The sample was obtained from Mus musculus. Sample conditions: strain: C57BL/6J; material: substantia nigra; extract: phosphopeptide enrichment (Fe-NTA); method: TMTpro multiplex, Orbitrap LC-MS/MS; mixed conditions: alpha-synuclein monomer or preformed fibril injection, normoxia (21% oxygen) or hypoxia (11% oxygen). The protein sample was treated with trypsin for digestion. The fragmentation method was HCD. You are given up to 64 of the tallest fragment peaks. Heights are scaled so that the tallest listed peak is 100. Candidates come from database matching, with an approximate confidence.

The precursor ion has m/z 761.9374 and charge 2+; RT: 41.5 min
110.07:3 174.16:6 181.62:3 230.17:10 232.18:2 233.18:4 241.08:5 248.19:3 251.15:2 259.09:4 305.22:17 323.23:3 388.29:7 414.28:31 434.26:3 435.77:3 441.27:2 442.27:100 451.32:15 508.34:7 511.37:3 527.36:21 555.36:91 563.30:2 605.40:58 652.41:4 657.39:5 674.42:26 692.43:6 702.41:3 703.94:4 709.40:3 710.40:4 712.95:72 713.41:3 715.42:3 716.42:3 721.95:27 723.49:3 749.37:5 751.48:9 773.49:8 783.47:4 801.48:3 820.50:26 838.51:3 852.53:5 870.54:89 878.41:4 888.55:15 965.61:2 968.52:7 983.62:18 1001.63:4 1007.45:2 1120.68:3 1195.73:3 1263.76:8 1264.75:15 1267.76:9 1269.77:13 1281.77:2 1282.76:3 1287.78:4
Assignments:
* 451.32 = y1+ +K[TMTpro]
* 508.34 = y2+ +G
* 605.40 = y3+ +P
* 968.52 = y6+ +PVS[Phospho]
* 442.27 = b1+ +[TMTpro]-H
* 555.36 = b2+ +L
* 652.41 = b3+ +P
* 751.48 = b4+ +V
* 674.42 = y4-H3PO4+
* 773.49 = y5-H3PO4+
* 870.54 = y6-H3PO4+
* 435.77 = y6-H3PO4++
* 983.62 = y7-H3PO4+
* 820.50 = b5-H3PO4+
* 414.28 = a1+
* 527.36 = a2+
* 723.49 = a4+
* 712.95 = precursor-H3PO4++
* 110.07 = Imm-H
* 305.22 = whole tag
Peptide matches:
- [TMTpro]-HLPVS[Phospho]PGK[TMTpro] | high
Mods: a TMTpro tag on the N-terminus, phosphorylation on S5 and a TMTpro tag on K8 | Monoisotopic mass: 1521.8566 Da | Mass error: +2.4 ppm | Intensity explained: 73% | Bonds covered: 7 of 7 | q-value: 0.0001 | Species: Mus musculus | Residues whose order the peaks leave open: none